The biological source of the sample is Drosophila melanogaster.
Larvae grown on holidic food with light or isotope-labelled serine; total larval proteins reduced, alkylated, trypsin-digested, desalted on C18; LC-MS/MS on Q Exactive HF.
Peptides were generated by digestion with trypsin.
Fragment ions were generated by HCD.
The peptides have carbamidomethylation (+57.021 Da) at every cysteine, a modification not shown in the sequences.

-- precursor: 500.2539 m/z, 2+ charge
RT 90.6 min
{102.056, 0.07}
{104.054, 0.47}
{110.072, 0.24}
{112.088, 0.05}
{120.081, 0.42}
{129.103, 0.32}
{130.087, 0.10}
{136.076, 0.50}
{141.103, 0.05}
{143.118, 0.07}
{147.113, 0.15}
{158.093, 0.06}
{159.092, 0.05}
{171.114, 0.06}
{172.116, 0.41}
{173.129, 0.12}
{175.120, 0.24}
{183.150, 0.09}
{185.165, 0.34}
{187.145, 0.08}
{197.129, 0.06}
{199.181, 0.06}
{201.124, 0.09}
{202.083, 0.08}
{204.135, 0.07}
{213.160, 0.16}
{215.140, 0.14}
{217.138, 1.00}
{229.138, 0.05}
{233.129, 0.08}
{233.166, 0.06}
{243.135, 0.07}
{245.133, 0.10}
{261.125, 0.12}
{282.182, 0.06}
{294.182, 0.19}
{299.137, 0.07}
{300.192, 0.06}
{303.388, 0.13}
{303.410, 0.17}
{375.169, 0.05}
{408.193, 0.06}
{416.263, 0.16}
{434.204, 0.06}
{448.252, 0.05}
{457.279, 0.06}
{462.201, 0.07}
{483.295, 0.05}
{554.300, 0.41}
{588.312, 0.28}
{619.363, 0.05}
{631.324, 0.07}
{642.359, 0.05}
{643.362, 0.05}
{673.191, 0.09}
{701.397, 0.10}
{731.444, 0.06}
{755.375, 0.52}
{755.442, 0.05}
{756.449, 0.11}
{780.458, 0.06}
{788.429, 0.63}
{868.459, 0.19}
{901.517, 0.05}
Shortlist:
- MLSNPYFK (prob. 99%)
PTMs: none; Molecular formula: C47H70N10O12S; Intensity explained: 51%; From protein: Uncharacterized protein (Dmel\CG15386, Q9VQ88); Location: 1-8; Taxon: Drosophila melanogaster; Neutral mass: 998.493 Da; Order not shown by the fragments: S3-N4, P5-Y6
Fragment ions:
ion	m/z
y1	147.11
y2	294.18
y4	554.30
y6	755.38
y7	868.46
b2	245.13
y1-H2O	129.10
y1-NH3	130.09
a2	217.14
int(LS-CO)	173.13
int(LS)	201.12
int(SN)	202.08
int(PY-CO)	233.13
int(PY)	261.13
int(SNP)	299.14
int(NPY)	375.17
int(PYF)	408.19
int(SNPY)	462.20
immonium M	104.05
immonium F	120.08
immonium Y	136.08